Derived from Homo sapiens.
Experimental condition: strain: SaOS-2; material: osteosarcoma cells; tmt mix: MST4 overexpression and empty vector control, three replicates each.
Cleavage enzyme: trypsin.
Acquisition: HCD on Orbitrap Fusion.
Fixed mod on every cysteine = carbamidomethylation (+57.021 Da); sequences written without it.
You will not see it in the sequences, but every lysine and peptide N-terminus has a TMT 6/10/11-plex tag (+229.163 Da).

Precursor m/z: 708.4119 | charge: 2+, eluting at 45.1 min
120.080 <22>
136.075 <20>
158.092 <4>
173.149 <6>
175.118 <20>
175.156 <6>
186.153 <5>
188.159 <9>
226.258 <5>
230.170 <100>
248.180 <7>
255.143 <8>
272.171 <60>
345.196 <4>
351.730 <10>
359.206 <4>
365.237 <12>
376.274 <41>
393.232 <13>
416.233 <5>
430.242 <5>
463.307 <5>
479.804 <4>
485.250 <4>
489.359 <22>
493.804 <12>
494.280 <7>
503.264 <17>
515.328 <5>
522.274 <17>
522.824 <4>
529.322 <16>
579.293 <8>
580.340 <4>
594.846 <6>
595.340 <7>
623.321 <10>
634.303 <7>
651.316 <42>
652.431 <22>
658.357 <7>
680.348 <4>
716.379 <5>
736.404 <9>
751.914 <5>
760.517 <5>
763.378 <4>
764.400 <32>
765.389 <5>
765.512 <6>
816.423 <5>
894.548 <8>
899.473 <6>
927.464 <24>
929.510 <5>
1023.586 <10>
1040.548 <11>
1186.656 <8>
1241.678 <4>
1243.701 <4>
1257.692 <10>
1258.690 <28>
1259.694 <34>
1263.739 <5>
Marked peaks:
mz,ion
376.274,y1 +K
489.359,y2 +L
765.512,y4 +IY
894.548,y5 +E
1023.586,y6 +E
393.232,b1 +Y
522.274,b2 +E
651.316,b3 +E
764.400,b4 +I
927.464,b5 +Y
1040.548,b6 +L
365.237,a1
494.280,a2
623.321,a3
736.404,a4
899.473,a5
136.075,imm Y
230.170,tag ion
Peptide: YEEIYLK (99%)
Mods: only the fixed ones | Monoisotopic mass: 1414.8114 Da | Precursor error: -1.5 ppm | Bond coverage: 6 of 6 | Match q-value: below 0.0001 | Protein match: Retinoblastoma-associated protein (RB1, P06400) | Residues: 321-327 | Species: Homo sapiens | Precursor neutral mass: 1414.809 Da | Order not shown by the fragments: none